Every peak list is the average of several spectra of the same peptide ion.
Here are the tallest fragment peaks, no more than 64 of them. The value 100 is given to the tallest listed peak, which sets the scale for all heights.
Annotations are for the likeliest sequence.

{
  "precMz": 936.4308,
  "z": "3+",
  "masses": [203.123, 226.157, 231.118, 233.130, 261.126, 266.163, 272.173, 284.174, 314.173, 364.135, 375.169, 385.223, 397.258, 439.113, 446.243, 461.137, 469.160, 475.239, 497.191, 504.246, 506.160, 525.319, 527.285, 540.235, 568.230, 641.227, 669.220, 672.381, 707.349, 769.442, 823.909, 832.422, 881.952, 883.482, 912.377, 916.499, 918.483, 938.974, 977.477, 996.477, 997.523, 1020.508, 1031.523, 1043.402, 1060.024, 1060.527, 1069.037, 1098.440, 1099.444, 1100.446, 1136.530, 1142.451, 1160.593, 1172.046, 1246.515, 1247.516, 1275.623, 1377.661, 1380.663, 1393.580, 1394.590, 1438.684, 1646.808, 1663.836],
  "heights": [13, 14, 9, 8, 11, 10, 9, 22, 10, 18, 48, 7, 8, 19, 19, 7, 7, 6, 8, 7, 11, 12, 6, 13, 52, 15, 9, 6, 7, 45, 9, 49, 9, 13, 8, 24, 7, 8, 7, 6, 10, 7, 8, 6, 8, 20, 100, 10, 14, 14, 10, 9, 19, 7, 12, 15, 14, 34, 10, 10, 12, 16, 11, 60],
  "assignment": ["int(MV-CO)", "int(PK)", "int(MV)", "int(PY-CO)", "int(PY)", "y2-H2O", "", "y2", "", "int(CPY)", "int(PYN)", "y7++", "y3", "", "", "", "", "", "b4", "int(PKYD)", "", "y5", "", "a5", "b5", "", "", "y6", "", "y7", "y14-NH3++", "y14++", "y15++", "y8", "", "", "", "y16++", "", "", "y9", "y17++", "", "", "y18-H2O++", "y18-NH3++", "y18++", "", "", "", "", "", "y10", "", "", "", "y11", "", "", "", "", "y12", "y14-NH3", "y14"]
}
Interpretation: YCMVACPYNVPKYDYNNPFGALHK
Assignment confidence: secure
Mods: none | Molecular formula: C129H183N31O34S3 | Theoretical neutral mass: 2806.2706 Da | Matched intensity: 65% | Cleavages seen: 17 of 23 | Protein match: Hydrogenase-2 operon protein HybA (hybA, P0AAJ8)

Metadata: Species sampled: Escherichia coli. Spectra were acquired by HCD fragmentation.